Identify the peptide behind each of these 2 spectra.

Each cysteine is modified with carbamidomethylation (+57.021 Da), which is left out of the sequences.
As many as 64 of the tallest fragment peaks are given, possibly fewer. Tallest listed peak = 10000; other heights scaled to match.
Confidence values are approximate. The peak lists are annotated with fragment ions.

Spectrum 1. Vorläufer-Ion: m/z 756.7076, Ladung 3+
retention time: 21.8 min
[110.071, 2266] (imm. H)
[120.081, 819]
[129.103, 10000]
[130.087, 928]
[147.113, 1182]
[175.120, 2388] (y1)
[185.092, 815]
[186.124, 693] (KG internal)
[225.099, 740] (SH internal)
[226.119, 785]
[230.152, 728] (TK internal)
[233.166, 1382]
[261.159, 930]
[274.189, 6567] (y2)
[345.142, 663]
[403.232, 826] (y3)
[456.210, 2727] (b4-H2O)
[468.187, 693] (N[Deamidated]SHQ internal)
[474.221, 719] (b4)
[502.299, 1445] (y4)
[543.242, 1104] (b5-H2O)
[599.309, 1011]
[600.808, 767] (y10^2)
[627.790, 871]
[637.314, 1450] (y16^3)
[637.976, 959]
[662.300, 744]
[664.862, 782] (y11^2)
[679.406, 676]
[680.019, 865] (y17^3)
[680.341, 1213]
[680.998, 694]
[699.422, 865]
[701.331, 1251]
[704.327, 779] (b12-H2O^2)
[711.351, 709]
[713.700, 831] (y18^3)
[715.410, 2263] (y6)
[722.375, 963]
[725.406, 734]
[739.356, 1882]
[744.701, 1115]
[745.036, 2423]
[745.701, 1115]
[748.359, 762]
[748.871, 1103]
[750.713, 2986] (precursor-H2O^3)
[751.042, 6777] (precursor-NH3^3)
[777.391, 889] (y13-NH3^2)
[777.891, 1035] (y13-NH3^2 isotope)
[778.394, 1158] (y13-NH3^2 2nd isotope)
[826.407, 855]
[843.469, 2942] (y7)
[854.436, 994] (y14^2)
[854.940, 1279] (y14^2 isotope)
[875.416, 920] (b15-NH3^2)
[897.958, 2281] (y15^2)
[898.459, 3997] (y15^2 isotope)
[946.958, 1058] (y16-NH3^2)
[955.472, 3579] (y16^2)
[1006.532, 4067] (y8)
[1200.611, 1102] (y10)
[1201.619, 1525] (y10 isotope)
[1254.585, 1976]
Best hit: ETKN[Deamidated]SHQNKGHYQNVVEVR (85%); alternatively ETKNSHQN[Deamidated]KGHYQNVVEVR (10%)
These differ only in where the modification sits.
Formula: C95H150N32O33 | Calculated monoisotopic mass: 2267.1043 Da | Taxon: Homo sapiens | Order not shown by the fragments: H6-N8, G10-H11, N14-V15

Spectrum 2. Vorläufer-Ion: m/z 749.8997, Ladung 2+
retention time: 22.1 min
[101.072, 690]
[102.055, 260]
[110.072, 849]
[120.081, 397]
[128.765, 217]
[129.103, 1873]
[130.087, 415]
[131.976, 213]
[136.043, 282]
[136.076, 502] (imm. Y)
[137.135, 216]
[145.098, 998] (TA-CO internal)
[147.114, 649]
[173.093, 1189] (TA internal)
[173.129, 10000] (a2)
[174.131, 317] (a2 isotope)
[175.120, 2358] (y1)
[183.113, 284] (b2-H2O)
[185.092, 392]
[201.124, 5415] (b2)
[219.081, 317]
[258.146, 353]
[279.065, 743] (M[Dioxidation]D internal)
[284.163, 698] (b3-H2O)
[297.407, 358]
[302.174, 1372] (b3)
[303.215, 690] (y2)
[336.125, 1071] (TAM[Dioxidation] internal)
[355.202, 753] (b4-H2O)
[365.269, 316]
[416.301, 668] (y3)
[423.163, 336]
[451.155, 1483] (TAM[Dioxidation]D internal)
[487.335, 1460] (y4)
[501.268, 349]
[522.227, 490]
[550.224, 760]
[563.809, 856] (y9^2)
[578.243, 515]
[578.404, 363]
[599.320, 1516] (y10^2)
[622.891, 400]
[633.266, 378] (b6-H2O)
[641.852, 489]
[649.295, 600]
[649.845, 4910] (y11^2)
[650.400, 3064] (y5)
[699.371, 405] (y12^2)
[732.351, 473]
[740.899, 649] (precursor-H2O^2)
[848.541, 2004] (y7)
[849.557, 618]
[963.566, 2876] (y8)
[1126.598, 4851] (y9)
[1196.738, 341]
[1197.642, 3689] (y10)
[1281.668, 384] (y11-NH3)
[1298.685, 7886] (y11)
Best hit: TVTAM[Dioxidation]DVVYALKR (90%)
Formula: C65H111N17O21S | Calculated monoisotopic mass: 1497.7861 Da | Taxon: Homo sapiens | Order not shown by the fragments: none

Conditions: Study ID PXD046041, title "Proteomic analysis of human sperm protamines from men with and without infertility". Taxonomy: Homo sapiens. Sample details: material: sperm; extract: acid-extracted protamines, gel bands of protamine 1 and 2. Digestion was done with trypsin. Acquired on Orbitrap Fusion Lumos.